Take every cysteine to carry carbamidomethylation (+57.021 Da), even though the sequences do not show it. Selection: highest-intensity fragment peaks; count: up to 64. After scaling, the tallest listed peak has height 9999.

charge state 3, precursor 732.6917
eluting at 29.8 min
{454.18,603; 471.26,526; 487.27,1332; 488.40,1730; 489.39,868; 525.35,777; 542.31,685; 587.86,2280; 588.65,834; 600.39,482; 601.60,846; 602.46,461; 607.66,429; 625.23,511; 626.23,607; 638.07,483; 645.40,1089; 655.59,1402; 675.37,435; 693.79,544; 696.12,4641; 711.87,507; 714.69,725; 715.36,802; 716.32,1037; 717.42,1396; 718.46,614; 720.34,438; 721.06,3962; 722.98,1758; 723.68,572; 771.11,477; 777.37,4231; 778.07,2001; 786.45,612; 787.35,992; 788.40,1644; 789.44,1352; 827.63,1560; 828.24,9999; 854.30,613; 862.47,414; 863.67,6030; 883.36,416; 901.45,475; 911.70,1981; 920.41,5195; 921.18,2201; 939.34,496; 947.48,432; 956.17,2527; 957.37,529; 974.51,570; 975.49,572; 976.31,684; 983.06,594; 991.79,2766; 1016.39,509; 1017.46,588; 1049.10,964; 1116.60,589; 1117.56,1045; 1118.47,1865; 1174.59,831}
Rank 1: VDAANATYTDPDQAVDFVKR
Confidence: 0.99
PTMs: none
Mass error: +1.7 ppm
Intensity explained: 52%
Bond coverage: 11 of 19
Protein match: Fructose-bisphosphate aldolase (fba, A0A136WE92)
Location: 147-166
Protein's organism: Anaerotignum neopropionicum
Precursor neutral mass: 2195.053 Da
Assigned peaks: 828.24 y14^2, 863.67 y15^2, 920.41 y16^2, 696.12 y12^2, 777.37 y13^2, 991.79 y18^2, 956.17 y17^2, 587.86 y10^2, 788.40 b8-H2O, 717.42 b14^2, 645.40 y11^2, 1049.10 y19^2, 1174.59 y10, 542.31 b6, 626.23 b7-NH3, 471.26 b5, 625.23 b7-H2O

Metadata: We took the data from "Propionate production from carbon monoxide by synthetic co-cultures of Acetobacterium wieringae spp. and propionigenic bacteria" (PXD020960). Species in the dataset: Acetobacterium wieringae and Anaerotignum neopropionicum DSM 3847. Sample details: strain: Acetobacterium wieringae strain JM + Anaerotignum neopropionicum DSM 3847; material: cell pellet; treatment: carbon monoxide with 20 mM acetate; medium: basal medium with 1 mM formate, 0.1 g/L yeast extract, 20 mM acetate, CO/N2/CO2 (50:30:20) headspace; time: day 15; extract: SDS lysate, in-gel trypsin digest; fraction: gel slice 3. Protease: trypsin. Note that the data were acquired on LTQ Orbitrap with CID fragmentation. MS2 resolution: low (0.5 m/z tolerance).